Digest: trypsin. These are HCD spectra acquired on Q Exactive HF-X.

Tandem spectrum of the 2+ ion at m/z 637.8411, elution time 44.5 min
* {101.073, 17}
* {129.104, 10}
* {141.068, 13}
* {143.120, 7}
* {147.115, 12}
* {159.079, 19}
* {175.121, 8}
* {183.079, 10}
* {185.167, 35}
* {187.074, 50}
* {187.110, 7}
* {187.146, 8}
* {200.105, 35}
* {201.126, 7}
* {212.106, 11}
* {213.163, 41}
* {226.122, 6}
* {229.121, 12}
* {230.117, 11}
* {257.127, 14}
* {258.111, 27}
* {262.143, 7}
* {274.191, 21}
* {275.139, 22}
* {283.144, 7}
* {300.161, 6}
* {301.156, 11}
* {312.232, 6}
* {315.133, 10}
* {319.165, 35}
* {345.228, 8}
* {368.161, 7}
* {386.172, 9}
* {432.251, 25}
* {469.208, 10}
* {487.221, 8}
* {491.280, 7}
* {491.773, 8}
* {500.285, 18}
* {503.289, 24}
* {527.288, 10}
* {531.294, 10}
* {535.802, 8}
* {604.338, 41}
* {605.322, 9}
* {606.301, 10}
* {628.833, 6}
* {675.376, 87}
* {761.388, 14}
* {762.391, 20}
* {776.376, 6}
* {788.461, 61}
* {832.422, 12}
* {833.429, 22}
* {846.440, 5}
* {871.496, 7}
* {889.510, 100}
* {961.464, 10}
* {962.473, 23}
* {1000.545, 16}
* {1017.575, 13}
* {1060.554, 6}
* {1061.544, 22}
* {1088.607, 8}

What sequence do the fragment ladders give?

The neutral mass calculated from the precursor m/z 637.8411 and charge 2+ is 1273.668 Da.

Reading from the C-terminal end, the y series starts at water plus a proton (19.018):
y1 147.115: +128.097 = K
y2 262.143: +115.028 = D
y3 319.165: +57.022 = G
y4 432.251: +113.086 = L/I
y5 503.289: +71.038 = A
y6 604.338: +101.049 = T
y7 675.376: +71.038 = A
y8 788.461: +113.085 = L/I
y9 889.510: +101.049 = T
y10 1017.575: +128.065 = Q
y11 1088.607: +71.032 = A
Gap from the last y ion to MH+: 186.07 = maybe W, or A + D, or E + G; order not shown

b series, N-terminal end first, starting from the mass of a proton (1.007):
b? 187.074: +186.067 = maybe W, or A + D, or E + G; order not shown
b? 258.111: +71.037 = A
b? 386.172: +128.061 = Q
b? 487.221: +101.049 = T

Reading, N- to C-terminus: [186.067 Da]AQTLATALGDK (unresolved stretches are given as masses). L stands for leucine or isoleucine, which have the same mass.

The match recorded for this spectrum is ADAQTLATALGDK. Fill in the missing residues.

- AD: calculated 186.064, observed 186.067
Total: 1273.651 Da calculated, 1273.668 Da from the precursor.

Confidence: very high
Annotation: 147.115 = y1; 262.143 = y2; 319.165 = y3; 432.251 = y4; 503.289 = y5; 604.338 = y6; 675.376 = y7; 788.461 = y8; 889.510 = y9; 1017.575 = y10; 1088.607 = y11; 187.074 = b2; 258.111 = b3; 386.172 = b4; 487.221 = b5; 129.104 = y1-H2O; 301.156 = y3-H2O; 871.496 = y9-H2O; 1000.545 = y10-NH3; 500.285 = y10-H2O(2+); 535.802 = y11-H2O(2+); 368.161 = b4-H2O; 469.208 = b5-H2O; 159.079 = a2; 230.117 = a3; 628.833 = prec-H2O(2+); 200.105 = int(AQ); 315.133 = int(DAQ); 101.073 = imm. Q